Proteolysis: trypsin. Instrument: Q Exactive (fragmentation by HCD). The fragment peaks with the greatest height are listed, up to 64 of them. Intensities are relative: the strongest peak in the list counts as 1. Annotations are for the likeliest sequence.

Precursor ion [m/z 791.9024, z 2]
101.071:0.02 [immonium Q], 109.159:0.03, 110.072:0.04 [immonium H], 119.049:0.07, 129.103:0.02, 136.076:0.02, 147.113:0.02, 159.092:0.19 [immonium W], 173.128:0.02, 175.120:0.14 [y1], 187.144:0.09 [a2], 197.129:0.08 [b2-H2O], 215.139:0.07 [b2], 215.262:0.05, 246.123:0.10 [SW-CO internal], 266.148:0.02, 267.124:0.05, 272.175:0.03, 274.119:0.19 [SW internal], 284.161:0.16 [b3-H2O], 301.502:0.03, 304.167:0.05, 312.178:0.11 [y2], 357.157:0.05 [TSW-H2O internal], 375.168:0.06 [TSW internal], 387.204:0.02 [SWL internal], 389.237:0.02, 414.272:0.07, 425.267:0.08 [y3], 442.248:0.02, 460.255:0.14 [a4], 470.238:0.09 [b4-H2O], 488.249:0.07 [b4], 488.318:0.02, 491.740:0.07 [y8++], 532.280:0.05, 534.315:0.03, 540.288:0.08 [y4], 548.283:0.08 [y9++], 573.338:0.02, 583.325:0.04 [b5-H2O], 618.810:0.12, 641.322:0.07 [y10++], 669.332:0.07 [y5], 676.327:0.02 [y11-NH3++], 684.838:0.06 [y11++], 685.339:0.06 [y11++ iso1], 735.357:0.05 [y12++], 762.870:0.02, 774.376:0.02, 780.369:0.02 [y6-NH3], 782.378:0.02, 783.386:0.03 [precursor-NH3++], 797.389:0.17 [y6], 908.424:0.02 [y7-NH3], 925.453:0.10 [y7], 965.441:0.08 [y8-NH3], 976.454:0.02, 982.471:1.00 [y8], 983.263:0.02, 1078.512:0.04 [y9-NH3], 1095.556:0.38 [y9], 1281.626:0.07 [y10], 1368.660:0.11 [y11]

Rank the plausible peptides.
LTSWLGQQEDIHR (confidence 0.99)

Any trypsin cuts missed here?
Zero missed sites.

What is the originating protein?
lysophospholipase (PNPLA7, A0A8V1AG25, Gallus gallus), residues 832 to 844.

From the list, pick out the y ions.
y1, y2, y3, y4, y5, y6, y7, y8, y9, y10, y11 and y12.